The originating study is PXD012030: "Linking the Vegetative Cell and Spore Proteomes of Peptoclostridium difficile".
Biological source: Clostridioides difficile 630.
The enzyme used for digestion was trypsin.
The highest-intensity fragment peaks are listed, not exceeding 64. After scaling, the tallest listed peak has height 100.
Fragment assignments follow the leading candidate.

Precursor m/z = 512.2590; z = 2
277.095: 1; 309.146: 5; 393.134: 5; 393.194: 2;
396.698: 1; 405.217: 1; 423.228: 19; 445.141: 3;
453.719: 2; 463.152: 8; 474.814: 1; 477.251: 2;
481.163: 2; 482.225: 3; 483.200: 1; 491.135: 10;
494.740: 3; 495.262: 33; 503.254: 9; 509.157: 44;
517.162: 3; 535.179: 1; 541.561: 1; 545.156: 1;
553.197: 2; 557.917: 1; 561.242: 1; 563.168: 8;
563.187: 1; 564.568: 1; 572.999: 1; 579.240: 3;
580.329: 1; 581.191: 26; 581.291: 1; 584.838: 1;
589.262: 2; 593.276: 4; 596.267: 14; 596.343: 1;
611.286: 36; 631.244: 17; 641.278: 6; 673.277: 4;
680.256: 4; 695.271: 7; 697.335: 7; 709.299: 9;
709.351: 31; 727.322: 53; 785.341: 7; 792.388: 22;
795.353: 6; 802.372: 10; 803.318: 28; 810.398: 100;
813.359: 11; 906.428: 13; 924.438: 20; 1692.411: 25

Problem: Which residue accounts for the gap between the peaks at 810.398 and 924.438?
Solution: That is a gap of 114.040, so it matches asparagine (N) (residue mass 114.043).

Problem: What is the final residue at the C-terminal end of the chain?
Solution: K = lysine.

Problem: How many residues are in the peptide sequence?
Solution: Residues: 9.

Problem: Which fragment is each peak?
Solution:
- y7-H2O++, 396.698
- y8-H2O++, 453.719
- y4, 482.225
- precursor-H2O++, 503.254
- y5-NH3, 579.240
- y5, 596.267
- y6, 709.351
- y7-H2O, 792.388
- b7-H2O, 802.372
- y7, 810.398
- y8-H2O, 906.428
- y8, 924.438

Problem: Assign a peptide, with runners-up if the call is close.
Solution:
* VNTLNYDGK	almost certain

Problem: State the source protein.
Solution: Large ribosomal subunit protein uL23 (rplW, Q18CF8), residues 54 to 62.

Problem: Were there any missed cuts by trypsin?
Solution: No.